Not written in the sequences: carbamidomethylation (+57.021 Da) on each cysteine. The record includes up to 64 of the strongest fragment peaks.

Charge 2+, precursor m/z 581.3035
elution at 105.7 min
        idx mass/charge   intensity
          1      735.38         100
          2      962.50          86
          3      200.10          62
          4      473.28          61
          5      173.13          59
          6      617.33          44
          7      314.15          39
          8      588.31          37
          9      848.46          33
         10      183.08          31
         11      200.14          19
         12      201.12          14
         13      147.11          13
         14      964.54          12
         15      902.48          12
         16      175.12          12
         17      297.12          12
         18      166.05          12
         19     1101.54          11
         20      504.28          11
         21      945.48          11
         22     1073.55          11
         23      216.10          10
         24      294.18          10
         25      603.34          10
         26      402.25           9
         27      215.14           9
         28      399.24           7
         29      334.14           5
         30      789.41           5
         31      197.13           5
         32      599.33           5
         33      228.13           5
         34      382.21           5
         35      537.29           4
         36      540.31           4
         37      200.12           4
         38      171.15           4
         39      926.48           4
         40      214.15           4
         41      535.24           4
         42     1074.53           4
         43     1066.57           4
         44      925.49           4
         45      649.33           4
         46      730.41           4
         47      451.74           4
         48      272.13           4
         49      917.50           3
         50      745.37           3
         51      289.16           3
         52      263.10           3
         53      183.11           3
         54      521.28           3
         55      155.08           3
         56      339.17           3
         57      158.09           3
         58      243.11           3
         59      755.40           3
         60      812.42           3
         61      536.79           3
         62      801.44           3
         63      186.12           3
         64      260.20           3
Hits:
1) AQNIFDALNR (very high, 99%)
Mods: none | Theoretical neutral mass: 1160.5938 Da | Error: -1.2 ppm | Bonds covered: 8 of 9 | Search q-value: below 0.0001 | Protein: Uncharacterized protein (B9G79_00470, A0A1Z3N3U5) | Location: 473-482 | Species: Bdellovibrio bacteriovorus | Observed mass: 1160.592 Da | Order not fixed by the main ion series: A1-Q2
Labelled peaks: y1 (175.12); y2 (289.16); y3 (402.25); y4 (473.28); y5 (588.31); y6 (735.38); y7 (848.46); y8 (962.50); b2 (200.10); b3 (314.15); y1-NH3 (158.09); y2-NH3 (272.13); y8-NH3 (945.48); b2-NH3 (183.08); b3-NH3 (297.12); NI-CO internal (200.14); NI internal (228.13); QN internal (243.11); FD internal (263.10); FDA internal (334.14)

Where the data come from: Recorded for this sample: organism: Bdellovibrio bacteriovorus; material: cells; extract: whole cell extract; method: Q Exactive, HCD, 120 min gradient. The protease here was trypsin. Precursors were fragmented using HCD.